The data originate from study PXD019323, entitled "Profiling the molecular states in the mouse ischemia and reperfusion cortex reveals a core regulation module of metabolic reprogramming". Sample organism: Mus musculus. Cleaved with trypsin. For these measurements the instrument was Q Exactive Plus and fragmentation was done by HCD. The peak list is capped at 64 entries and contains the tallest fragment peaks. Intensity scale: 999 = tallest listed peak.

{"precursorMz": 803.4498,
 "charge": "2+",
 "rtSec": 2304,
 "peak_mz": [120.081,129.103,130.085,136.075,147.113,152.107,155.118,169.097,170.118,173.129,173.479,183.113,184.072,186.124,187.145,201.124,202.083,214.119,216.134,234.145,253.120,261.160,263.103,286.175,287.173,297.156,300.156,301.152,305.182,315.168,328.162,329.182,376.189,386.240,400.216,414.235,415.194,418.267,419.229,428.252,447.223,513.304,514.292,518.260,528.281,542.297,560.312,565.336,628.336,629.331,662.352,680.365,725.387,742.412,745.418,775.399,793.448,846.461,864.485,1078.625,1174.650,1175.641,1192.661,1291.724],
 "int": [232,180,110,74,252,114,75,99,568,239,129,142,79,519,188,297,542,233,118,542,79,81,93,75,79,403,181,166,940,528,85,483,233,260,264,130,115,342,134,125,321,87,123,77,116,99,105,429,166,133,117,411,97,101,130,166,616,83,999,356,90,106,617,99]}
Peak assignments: {"147.113": "y1", "234.145": "y2", "305.182": "y3", "418.267": "y4", "565.336": "y5", "680.365": "y6", "793.448": "y7", "864.485": "y8", "1078.625": "y9", "1192.661": "y10", "1291.724": "y11", "201.124": "b2", "315.168": "b3", "414.235": "b4", "528.281": "b5", "742.412": "b6", "129.103": "y1-H2O", "130.085": "y1-NH3", "216.134": "y2-H2O", "662.352": "y6-H2O", "1174.650": "y10-H2O", "1175.641": "y10-NH3", "183.113": "b2-H2O", "297.156": "b3-H2O", "725.387": "b6-NH3", "173.129": "a2", "287.173": "a3", "386.240": "a4", "184.072": "SN-H2O internal", "186.124": "NV-CO internal", "202.083": "SN internal", "214.119": "NV internal", "261.160": "FI internal", "263.103": "DF internal", "286.175": "K[+86.0368]A internal", "300.156": "ALD internal", "301.152": "SNV internal", "328.162": "NVN internal", "329.182": "NK[+86.0368] internal", "376.189": "LDF internal", "415.194": "SNVN internal", "419.229": "FIAS internal", "428.252": "VNK[+86.0368] internal", "447.223": "ALDF internal", "513.304": "NK[+86.0368]AL internal", "514.292": "K[+86.0368]ALD internal", "542.297": "NVNK[+86.0368] internal", "120.081": "immonium F"}
Peptide call: ISNVNK[+86.0368]ALDFIASK
Estimated probability: 90%
Molecular formula: C72H120N18O23; Monoisotopic mass: 1604.8774 Da; Error: +4.8 ppm; Explained intensity: 84%; Bond coverage: 12 of 13; Protein: Alpha-actinin-1 (Actn1, Q7TPR4); Organism: Mus musculus; Neutral mass: 1604.885 Da